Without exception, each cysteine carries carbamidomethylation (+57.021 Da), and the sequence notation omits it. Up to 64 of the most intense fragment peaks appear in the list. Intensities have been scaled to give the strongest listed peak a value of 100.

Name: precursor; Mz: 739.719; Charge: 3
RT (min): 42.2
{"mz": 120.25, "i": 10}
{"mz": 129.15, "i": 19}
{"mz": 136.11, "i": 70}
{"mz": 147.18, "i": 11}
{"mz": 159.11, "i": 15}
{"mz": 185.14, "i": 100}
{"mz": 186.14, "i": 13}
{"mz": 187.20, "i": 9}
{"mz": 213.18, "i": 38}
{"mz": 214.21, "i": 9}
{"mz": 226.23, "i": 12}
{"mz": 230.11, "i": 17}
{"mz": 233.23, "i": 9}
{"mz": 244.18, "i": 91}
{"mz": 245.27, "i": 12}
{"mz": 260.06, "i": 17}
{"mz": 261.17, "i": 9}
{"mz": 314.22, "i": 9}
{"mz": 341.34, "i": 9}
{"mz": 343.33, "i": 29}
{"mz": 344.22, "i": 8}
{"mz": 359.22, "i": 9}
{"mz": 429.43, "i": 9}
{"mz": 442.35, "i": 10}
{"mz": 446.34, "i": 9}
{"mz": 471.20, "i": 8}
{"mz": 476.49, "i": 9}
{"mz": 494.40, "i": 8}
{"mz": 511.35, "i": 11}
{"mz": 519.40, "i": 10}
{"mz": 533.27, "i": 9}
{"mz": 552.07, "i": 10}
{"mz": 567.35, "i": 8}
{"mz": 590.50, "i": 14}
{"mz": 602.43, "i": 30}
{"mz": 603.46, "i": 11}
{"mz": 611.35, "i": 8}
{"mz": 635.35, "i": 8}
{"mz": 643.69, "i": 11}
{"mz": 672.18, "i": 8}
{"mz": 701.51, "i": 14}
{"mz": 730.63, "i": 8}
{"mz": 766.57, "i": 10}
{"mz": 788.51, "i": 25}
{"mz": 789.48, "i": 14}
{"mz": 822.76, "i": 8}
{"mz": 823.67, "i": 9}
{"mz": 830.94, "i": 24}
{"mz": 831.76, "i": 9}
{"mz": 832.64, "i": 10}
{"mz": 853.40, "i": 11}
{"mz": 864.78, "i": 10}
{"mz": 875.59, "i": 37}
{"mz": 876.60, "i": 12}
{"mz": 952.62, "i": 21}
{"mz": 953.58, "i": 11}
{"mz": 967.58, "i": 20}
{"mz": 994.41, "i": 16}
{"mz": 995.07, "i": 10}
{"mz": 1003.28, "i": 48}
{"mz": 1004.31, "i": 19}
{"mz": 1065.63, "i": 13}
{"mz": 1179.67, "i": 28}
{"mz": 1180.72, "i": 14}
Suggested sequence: VITQLMHELNYSSVMQVPK (firm, 99%)
Calculated monoisotopic mass: 2216.1333 Da
Share of listed intensity explained: 63%
Cleavages seen: 14 of 18
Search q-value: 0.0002
Order not fixed by the main ion series: V1-I2, L5-M6, H7-L9
Matched peaks:
129.15  y1-H2O
136.11  Y immonium
147.18  y1
185.14  a2
213.18  b2
226.23  y2-H2O
244.18  y2
314.22  b3
343.33  y3
442.35  b4
471.20  y4
533.27  b9^2
590.50  b10^2
602.43  y5
603.46  y5+i
672.18  b11^2
701.51  y6
766.57  y13^2
788.51  y7
789.48  y7+i
875.59  y8
876.60  y8+i
952.62  b8 or y16^2
1003.28  y17^2
1065.63  b9
1179.67  b10
1180.72  b10+i

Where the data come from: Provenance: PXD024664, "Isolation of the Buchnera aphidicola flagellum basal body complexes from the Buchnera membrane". In terms of species, the sample is from Buchnera aphidicola str. APS (Acyrthosiphon pisum). Peptides were generated by digestion with trypsin. Instrument for these spectra: Orbitrap Fusion. Fragment m/z values are accurate only to about 0.5.